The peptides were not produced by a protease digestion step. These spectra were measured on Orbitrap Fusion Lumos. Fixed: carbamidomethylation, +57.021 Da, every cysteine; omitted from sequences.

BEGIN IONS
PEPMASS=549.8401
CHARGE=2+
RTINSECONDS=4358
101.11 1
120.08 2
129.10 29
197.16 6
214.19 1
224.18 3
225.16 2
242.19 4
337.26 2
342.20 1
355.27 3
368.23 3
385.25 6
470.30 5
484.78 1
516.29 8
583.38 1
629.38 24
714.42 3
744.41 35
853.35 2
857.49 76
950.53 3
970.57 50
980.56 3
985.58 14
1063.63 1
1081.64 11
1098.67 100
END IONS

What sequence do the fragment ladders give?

Precursor neutral mass is 1097.666 Da (m/z 549.8401, charge state 2+).

From the C-terminus, the y series, with water plus one proton (19.018) as its origin:
y? 385.25: +366.23 = a gap that this step does not resolve
y? 516.29: +131.04 = M
y? 629.38: +113.09 = L/I
y? 744.41: +115.03 = D
y? 857.49: +113.08 = L/I
y? 970.57: +113.08 = L/I
Last y ion to MH+: 128.10 = K

The b series goes from the N-terminus, and its starting value is a proton (1.007):
b2 242.19: +241.18 = maybe K + L/I; order not shown
b3 355.27: +113.08 = L/I
b4 470.30: +115.03 = D
b5 583.38: +113.08 = L/I
b6 714.42: +131.04 = M
Subtracting water and the last b ion from MH+: 366.24 = a gap that this step does not resolve

These steps get as far as KLLDLM[366.23 Da], leaving the gaps open. Leu and Ile weigh the same, so both are written L.

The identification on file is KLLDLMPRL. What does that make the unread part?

PRL weighs 366.238, for the gap of 366.23.
The peptide's calculated mass is 1097.663 Da.

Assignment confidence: near certain
Peak labels: y3+ = 385.25, y4+ = 516.29, y5+ = 629.38, y6+ = 744.41, y7+ = 857.49, y8+ = 970.57, b2+ = 242.19, b3+ = 355.27, b4+ = 470.30, b5+ = 583.38, b6+ = 714.42, y3-NH3+ = 368.23, b2-H2O+ = 224.18, b2-NH3+ = 225.16, b3-H2O+ = 337.26, a1+ = 101.11, a2+ = 214.19, p+ = 1098.67, internal LLD = 342.20